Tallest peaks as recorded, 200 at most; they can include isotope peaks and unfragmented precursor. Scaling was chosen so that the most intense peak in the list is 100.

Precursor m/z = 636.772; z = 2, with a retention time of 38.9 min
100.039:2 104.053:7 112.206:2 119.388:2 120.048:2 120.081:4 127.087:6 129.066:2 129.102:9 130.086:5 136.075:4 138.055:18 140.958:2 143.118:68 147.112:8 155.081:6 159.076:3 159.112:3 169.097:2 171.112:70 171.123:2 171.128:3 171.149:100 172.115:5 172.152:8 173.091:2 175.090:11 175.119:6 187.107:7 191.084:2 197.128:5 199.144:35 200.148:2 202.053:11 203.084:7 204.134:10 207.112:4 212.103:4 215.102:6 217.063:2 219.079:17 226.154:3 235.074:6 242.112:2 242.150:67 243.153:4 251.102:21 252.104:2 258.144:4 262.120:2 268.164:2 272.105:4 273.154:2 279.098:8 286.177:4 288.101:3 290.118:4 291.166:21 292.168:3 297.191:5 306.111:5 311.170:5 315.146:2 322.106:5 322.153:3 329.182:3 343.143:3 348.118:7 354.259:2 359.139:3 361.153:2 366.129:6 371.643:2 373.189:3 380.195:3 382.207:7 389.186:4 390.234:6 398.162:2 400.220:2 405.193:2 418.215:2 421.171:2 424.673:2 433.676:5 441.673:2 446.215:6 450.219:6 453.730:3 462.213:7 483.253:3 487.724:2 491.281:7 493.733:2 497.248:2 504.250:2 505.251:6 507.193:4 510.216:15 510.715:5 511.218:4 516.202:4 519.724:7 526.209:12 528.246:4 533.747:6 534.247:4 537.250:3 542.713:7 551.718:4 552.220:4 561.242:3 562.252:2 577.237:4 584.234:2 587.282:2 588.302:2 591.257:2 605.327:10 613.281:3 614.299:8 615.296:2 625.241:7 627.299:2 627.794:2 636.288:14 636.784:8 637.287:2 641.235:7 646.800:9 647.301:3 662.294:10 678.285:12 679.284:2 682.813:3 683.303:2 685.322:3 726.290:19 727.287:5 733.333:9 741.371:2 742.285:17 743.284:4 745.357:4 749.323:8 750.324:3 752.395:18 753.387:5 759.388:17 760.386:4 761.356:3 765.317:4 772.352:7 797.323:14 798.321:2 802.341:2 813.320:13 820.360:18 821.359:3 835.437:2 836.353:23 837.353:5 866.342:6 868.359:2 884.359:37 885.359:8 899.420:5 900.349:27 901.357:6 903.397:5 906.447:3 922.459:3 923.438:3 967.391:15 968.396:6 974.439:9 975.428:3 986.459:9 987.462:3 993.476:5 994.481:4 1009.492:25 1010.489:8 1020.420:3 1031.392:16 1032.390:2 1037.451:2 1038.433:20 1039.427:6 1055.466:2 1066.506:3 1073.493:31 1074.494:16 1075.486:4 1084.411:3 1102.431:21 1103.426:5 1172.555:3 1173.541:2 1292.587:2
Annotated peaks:
- immonium M, 104.053
- a2, 143.118
- b2, 171.112
- y1, 175.119
- b3, 242.150
- b3 13C, 243.153
- int AM[+15.9949]S-H2O, 288.101
- int AM[+15.9949]S, 306.111
- y2, 322.153
- b4, 389.186
- y8-H2O++, 433.676
- y4-CH4SO, 446.215
- b6-CH4SO, 483.253
- y9-H2O++, 507.193
- y4, 510.216
- y4 13C, 511.218
- y9++, 516.202
- y10-H2O++, 542.713
- y10++, 551.718
- y10++ 13C, 552.220
- y5-CH4SO, 561.242
- y5, 625.241
- y6-CH4SO, 662.294
- y6, 726.290
- y6 13C, 727.287
- y7-CH4SO, 733.333
- y7, 797.323
- y7 13C, 798.321
- b9-H2O, 802.341
- y8-CH4SO, 820.360
- y8-CH4SO 13C, 821.359
- y8-H2O, 866.342
- y8, 884.359
- y8 13C, 885.359
- y9-CH4SO, 967.391
- y9-CH4SO 13C, 968.396
- y9, 1031.392
- y9 13C, 1032.390
- y10-CH4SO, 1038.433
- y10-H2O, 1084.411
- y10, 1102.431
- y10 13C, 1103.426
Best candidate: AVAM[+15.9949]SATDGMM[+15.9949]R - 0.85; alternatively AVAM[+15.9949]SATDGM[+15.9949]MR - 0.10
Modified residues: oxidation on M4 and oxidation on M11
Theoretical neutral mass: 1271.5308 Da
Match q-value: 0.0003
Source protein: ATP synthase subunit beta, chloroplastic (atpB, P06284)
Protein's organism: Marchantia polymorpha
Order not fixed by the main ion series: A1-V2, G9-M10
Probable co-eluting peptide: VVSSM[+15.9949]FNTVSGK, charge 2, m/z 636.32; its peaks: y1 147.112, b2 199.144, y2 204.134, b3 286.177, y3 291.166, y4 390.234, y5 491.281, y6 605.327, y7 752.395, y9 986.459, y10 1073.493, y11 1172.555

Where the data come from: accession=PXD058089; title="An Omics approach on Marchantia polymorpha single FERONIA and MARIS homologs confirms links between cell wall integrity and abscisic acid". The biological source of the sample is Marchantia polymorpha. Experimental condition: run type: fraction series; material: thallus with rhizoids; pooled conditions: Tak-1, Tak-2, Mpfer-1, Mpmri-1; extract: strong cation exchange fractionation; fraction: SCX fraction 5. The peptides result from digestion with trypsin. The fragmentation method was HCD, and the measurements were made on Q Exactive Plus.